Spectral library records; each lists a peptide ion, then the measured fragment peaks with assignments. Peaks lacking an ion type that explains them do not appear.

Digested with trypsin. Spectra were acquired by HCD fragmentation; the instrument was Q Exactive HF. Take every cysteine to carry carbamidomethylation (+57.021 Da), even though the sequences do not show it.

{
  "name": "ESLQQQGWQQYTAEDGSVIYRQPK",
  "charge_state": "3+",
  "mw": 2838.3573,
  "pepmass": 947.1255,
  "mz": [199.07, 217.08, 242.15, 244.16, 257.12, 312.15, 329.18, 330.17, 440.21, 458.23, 524.30, 568.28, 569.26, 581.81, 586.29, 681.85, 691.39, 696.34, 714.34, 732.38, 813.90, 868.93, 869.43, 875.10, 877.94, 878.44, 932.96, 933.45, 939.43, 941.96, 1035.02, 1047.59, 1055.01, 1063.52, 1118.56, 1119.04, 1127.55, 1162.62, 1182.57, 1183.06, 1191.58, 1247.09, 1247.60, 1255.61, 1291.66, 1362.71, 1463.75, 1626.79, 1754.85],
  "intensity": [114, 88, 133, 124, 172, 205, 126, 61, 163, 57, 147, 101, 41, 90, 90, 85, 94, 56, 65, 136, 202, 61, 125, 50, 156, 192, 97, 192, 66, 357, 262, 383, 103, 1000, 88, 394, 435, 152, 116, 539, 468, 148, 262, 114, 119, 125, 143, 92, 84],
  "annotation": ["b2-H2O", "b2", "int LQ", "y2", "int QQ", "b3-H2O", "int SLQ", "b3", "b4-H2O", "b4", "y9 2+", "b5-H2O", "b5-NH3", "y10 2+", "b5", "y12 2+", "y5", "b6-H2O", "b6", "y13 2+", "y14 2+", "y15-H2O 2+", "y15-NH3 2+", "y22 3+", "y15 2+", "y15 2+ M+1", "y16-H2O 2+", "y16-NH3 2+", "b8-H2O", "y16 2+", "y17 2+", "y9", "y18-NH3 2+", "y18 2+", "y19-H2O 2+", "y19-NH3 2+", "y19 2+", "y10", "y20-H2O 2+", "y20-NH3 2+", "y20 2+", "y21-NH3 2+", "y21-NH3 2+ M+1", "y21 2+", "y11", "y12", "y13", "y14", "y15"]
}
Assignment confidence: 99%

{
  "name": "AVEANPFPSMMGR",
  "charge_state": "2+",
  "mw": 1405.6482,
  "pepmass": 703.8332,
  "mz": [120.08, 143.12, 171.11, 175.12, 183.08, 186.09, 201.09, 201.12, 229.12, 283.14, 297.12, 300.15, 315.13, 371.19, 461.72, 468.21, 485.24, 582.29, 678.30, 825.37, 922.42, 1036.47, 1107.50, 1236.54],
  "intensity": [89, 162, 212, 54, 32, 19, 18, 30, 31, 69, 80, 160, 57, 52, 57, 31, 40, 21, 390, 103, 1000, 212, 116, 68],
  "annotation": ["imm(F)", "a2", "b2", "y1", "int EA-H2O", "int AN", "int EA", "int VE-CO", "int VE", "int ANP", "int EAN-H2O", "b3", "int EAN", "b4", "y8 2+", "b5-NH3", "b5", "b6", "y6", "y7", "y8", "y9", "y10", "y11"]
}
Assignment confidence: 99%

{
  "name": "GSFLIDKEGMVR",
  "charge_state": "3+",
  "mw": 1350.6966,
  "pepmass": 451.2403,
  "mz": [72.08, 84.04, 84.08, 86.10, 102.05, 117.07, 120.08, 145.06, 175.12, 274.12, 360.19, 417.71, 462.25, 474.25, 530.79, 591.29, 604.32, 719.38, 834.40],
  "intensity": [44, 71, 80, 1000, 115, 28, 324, 38, 68, 62, 71, 56, 98, 153, 107, 124, 38, 63, 89],
  "annotation": ["imm(V)", "imm(E-H2O)", "imm(K-NH3)", "imm(L/I)", "imm(E)", "a2", "imm(F)", "b2", "y1", "b3-H2O", "y6 2+", "y7 2+", "y4", "y8 2+", "y9 2+", "y5", "y10 2+", "y6", "y7"]
}
Assignment confidence: 99%

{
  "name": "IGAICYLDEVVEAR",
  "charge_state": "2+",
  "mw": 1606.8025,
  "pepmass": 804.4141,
  "mz": [136.07, 171.11, 175.12, 242.15, 246.15, 375.20, 402.18, 678.32, 702.37, 817.40, 930.48, 1093.56, 1233.61, 1253.58, 1366.68],
  "intensity": [188, 259, 239, 435, 109, 92, 151, 141, 166, 411, 427, 743, 218, 1000, 117],
  "annotation": ["imm(Y)", "b2", "y1", "b3", "y2", "y3", "int GAIC", "b6", "y6", "y7", "y8", "y9", "b11", "y10", "y11"]
}
Assignment confidence: 90%

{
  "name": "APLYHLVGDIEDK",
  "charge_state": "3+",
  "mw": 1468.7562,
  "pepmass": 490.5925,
  "mz": [102.05, 110.07, 129.10, 130.09, 136.08, 141.10, 147.11, 169.10, 262.14, 391.18, 414.21, 466.91, 504.27, 511.26, 513.27, 594.80, 624.35, 651.34, 676.31, 699.86, 775.39, 888.47, 1025.51],
  "intensity": [213, 585, 1000, 330, 717, 367, 754, 441, 358, 268, 366, 687, 327, 505, 651, 228, 218, 498, 949, 388, 802, 367, 246],
  "annotation": ["imm(E)", "imm(H)", "y1-H2O", "y1-NH3", "imm(Y)", "a2", "y1", "b2", "y2", "y3", "int LYH", "y12 3+", "y4", "int PLYH", "y9 2+", "y10 2+", "int PLYHL", "y11 2+", "y6", "y12 2+", "y7", "y8", "y9"]
}
Assignment confidence: 99%

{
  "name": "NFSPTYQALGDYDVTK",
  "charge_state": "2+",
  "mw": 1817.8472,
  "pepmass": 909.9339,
  "mz": [129.10, 136.08, 147.11, 171.11, 181.10, 199.11, 234.12, 245.09, 248.16, 262.12, 331.14, 332.12, 347.23, 349.15, 393.18, 462.25, 490.23, 561.26, 625.32, 674.35, 727.35, 735.86, 736.36, 740.35, 770.37, 779.37, 797.37, 981.48, 1091.53, 1092.52, 1109.54, 1272.62, 1373.66, 1374.65, 1453.69, 1470.70, 1557.73],
  "intensity": [108, 154, 144, 112, 93, 87, 430, 382, 186, 924, 78, 80, 90, 322, 85, 97, 128, 226, 299, 81, 67, 394, 503, 122, 72, 229, 858, 742, 118, 286, 296, 287, 113, 124, 119, 1000, 233],
  "annotation": ["y1-H2O", "imm(Y)", "y1", "int LG", "int PT-H2O", "int PT", "a2", "b2-NH3", "y2", "b2", "b3-H2O", "b3-NH3", "y3", "b3", "int TYQ", "y4", "int PTYQ", "int PTYQA", "y5", "int PTYQAL", "y13-NH3 2+", "y13 2+", "y13 2+ M+1", "y6", "y14-H2O 2+", "y14 2+", "y7", "y9", "y10-H2O", "y10-NH3", "y10", "y11", "y12", "y12 M+1", "y13-NH3", "y13", "y14"]
}
Assignment confidence: 99%